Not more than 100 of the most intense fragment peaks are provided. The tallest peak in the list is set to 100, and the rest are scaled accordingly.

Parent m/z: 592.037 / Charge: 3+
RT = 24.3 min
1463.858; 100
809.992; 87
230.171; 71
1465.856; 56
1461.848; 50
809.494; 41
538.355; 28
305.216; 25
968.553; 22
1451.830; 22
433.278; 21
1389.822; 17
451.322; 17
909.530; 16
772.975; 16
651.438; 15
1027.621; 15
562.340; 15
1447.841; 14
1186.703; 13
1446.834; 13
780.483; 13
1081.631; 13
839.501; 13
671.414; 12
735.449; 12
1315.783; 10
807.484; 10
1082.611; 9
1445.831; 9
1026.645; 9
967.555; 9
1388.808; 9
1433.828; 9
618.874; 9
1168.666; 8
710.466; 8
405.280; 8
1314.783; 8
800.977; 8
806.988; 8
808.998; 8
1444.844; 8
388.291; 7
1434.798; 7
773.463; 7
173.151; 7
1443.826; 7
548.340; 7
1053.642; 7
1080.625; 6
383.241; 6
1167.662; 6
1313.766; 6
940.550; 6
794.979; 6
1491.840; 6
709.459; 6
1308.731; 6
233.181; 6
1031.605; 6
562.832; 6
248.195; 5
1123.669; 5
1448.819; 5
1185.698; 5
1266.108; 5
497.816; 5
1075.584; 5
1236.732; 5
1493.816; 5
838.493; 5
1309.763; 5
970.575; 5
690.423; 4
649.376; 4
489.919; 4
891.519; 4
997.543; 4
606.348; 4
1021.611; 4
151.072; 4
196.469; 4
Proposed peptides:
#1 [TMTpro]-QK[TMTpro]EELSK[TMTpro] (0.99)
Chemical formula: C60[13C]21H139N13[15N]6O23; Calculated mass: 1773.0818 Da; Explained intensity: 18%; Cleavages seen: 6 of 6; From protein: Dematin (Dmtn, Q9WV69); Protein positions: 237-243; Species: Mus musculus; Observed mass: 1773.089 Da
Labelled peaks:
305.216  whole tag
405.280  a1+
433.278  b1+
451.322  y1+
497.816  b3++
538.355  y2+
562.340  b4++
618.874  b5++
651.438  y3+
671.414  y6++
780.483  y4+
891.519  y5-H2O+
909.530  y5+
1123.669  b4+
1236.732  b5+

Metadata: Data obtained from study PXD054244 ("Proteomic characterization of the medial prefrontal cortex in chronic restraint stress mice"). Sample organism: Mus musculus. Proteins were cut into peptides with trypsin. Spectra were acquired on Orbitrap Fusion Lumos.